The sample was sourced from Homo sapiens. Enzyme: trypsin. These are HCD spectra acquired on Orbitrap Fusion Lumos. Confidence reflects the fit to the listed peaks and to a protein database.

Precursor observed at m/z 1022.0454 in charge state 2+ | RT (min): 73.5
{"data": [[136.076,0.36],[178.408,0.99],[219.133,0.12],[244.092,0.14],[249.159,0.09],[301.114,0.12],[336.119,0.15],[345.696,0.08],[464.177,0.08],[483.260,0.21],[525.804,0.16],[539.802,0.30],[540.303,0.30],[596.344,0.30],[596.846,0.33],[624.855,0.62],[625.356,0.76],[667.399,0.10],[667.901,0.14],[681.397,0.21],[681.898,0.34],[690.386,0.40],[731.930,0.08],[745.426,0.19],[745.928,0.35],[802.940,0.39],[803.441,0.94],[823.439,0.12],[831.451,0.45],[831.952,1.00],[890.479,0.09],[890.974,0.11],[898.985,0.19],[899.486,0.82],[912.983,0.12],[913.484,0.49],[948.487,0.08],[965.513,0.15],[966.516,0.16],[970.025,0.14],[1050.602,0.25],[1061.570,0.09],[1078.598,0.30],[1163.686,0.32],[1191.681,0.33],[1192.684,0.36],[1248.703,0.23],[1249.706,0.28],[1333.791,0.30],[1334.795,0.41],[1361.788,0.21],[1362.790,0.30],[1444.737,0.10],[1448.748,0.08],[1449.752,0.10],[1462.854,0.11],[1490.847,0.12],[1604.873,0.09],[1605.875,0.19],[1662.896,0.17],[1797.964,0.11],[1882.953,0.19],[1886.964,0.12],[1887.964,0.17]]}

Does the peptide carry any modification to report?
Yes, this peptide carries a TMTpro tag on the N-terminus.

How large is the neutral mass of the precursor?
Subtract 1.00728 from the m/z and multiply the result by 2: 2042.076 Da.

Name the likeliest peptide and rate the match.
[+304.2071]-RNDFQLIGIQDGYLS
Probability correct: 99%

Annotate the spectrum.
{"136.08": "Y immonium", "219.13": "y2+", "301.11": "internal-QDG", "336.12": "internal-DGY", "464.18": "internal-QDGY", "596.34": "b7++", "596.85": "b7++ iso1", "624.86": "b8++", "625.36": "b8++ iso1", "681.40": "b9++", "681.90": "b9++ iso1", "690.39": "b3+", "745.43": "b10++", "802.94": "b11++", "831.45": "b12++", "912.98": "b13++", "948.49": "b5-NH3+", "965.51": "b5+", "966.52": "b5+ iso1", "1050.60": "a6+", "1061.57": "b6-NH3+", "1078.60": "b6+", "1163.69": "a7+", "1191.68": "b7+", "1192.68": "b7+ iso1", "1248.70": "b8+", "1249.71": "b8+ iso1", "1333.79": "a9+", "1334.80": "a9+ iso1", "1361.79": "b9+", "1362.79": "b9+ iso1", "1604.87": "b11+"}

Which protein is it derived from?
Eukaryotic translation initiation factor 5A-1 (EIF5A, P63241), residues 86 to 100; it is shared, with other genes numbering 1.